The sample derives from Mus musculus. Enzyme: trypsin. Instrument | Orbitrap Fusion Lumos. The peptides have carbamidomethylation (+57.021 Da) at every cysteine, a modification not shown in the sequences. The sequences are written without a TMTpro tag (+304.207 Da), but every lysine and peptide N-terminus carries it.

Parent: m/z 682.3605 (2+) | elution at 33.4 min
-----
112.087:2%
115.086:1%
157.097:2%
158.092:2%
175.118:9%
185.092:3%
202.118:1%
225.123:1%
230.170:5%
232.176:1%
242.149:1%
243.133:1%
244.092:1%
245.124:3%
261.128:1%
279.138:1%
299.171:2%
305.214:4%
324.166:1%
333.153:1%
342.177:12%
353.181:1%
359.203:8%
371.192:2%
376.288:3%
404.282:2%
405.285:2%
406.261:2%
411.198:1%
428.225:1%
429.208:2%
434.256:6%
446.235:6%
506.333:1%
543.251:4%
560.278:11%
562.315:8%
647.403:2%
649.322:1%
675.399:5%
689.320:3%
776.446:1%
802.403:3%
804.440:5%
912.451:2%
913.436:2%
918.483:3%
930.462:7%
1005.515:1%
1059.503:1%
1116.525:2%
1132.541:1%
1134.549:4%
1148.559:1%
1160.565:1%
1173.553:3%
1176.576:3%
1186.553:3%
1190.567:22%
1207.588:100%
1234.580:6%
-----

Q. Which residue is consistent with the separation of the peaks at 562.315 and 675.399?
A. The two peaks differ by 113.084; this matches leucine or isoleucine (L/I), residue mass 113.084.

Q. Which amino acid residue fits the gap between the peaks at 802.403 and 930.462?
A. Gap of 128.059 observed, consistent with residue mass 128.059 for glutamine (Q).

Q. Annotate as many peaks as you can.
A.
175.118 → y1 +R
359.203 → y3 +PS
446.235 → y4 +S
560.278 → y5 +N
689.320 → y6 +E
802.403 → y7 +L
930.462 → y8 +Q
434.256 → b1 +E
562.315 → b2 +Q
675.399 → b3 +L
804.440 → b4 +E
918.483 → b5 +N
1005.515 → b6 +S
158.092 → y1-NH3
245.124 → y2-NH3
342.177 → y3-NH3
428.225 → y4-H2O
429.208 → y4-NH3
543.251 → y5-NH3
912.451 → y8-H2O
913.436 → y8-NH3
406.261 → a1
647.403 → a3
776.446 → a4
353.181 → QLE-H2O internal
371.192 → QLE internal
112.087 → immonium R-NH3
305.214 → whole tag

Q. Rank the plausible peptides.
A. EQLENSPSR [99%]

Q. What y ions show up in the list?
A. y1, y3, y4, y5, y6, y7 and y8.

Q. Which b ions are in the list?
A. b1, b2, b3, b4, b5 and b6.